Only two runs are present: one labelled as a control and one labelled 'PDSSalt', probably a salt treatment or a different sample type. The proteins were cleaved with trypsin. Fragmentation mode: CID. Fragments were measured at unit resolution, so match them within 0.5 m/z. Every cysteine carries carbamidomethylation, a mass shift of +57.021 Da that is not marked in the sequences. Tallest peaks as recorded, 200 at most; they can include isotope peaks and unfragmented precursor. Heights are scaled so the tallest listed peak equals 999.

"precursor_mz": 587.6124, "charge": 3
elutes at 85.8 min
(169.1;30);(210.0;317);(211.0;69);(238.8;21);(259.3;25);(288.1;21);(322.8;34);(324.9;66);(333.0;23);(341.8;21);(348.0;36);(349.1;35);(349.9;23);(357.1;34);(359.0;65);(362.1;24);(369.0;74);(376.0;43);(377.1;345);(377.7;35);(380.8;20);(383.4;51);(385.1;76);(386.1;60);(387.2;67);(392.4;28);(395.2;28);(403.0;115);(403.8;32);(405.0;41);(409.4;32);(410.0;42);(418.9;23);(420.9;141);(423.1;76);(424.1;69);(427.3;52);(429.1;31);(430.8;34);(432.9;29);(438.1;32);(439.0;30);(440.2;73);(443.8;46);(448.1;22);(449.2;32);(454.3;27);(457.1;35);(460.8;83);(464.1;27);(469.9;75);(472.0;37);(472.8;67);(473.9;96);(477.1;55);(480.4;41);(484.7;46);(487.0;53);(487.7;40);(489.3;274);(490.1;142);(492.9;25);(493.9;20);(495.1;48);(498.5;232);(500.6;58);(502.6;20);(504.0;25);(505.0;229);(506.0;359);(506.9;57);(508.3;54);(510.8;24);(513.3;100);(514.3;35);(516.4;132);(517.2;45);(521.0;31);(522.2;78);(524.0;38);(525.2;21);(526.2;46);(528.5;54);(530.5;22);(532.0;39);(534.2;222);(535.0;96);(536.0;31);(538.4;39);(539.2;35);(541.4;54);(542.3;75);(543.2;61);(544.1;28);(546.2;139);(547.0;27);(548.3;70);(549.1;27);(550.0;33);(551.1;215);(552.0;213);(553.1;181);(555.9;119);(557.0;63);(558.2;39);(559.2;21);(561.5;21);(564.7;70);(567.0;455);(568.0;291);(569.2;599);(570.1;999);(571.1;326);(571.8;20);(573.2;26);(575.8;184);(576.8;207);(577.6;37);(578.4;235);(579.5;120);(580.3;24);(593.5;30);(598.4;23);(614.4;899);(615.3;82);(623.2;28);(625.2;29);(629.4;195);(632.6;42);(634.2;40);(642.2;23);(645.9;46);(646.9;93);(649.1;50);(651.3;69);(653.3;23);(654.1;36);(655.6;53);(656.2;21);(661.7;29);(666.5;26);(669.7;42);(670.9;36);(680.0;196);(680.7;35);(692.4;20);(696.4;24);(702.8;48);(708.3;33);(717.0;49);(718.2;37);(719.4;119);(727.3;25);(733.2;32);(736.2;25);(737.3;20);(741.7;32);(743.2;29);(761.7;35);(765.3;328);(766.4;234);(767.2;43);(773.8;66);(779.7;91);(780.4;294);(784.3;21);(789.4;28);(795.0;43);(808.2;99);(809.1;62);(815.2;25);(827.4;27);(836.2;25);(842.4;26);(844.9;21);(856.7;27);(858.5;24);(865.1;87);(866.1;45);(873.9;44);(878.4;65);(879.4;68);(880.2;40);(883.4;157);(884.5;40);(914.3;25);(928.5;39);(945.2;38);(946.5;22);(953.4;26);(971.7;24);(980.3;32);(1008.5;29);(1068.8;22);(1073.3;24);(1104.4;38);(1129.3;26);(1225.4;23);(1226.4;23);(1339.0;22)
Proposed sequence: AMSIMN[Deamidated]SFINDIFEK
How sure: 95%
Monoisotopic mass: 1759.8161 Da
Precursor error: -0.4 ppm
Intensity explained: 20%
Measured neutral mass: 1759.815 Da
Peak annotations:
b4 403.0
y3 423.1
b9++ 498.5
y8++ 513.3
b5 534.2
b5 isotope 535.0
b10++ 555.9
y10++ 614.4
y5 651.3
y11++ 680.0
y6 765.3
y13++ 780.4
b14++ 808.2
y7 878.4
b8 883.4
b8 isotope 884.5
b11 1225.4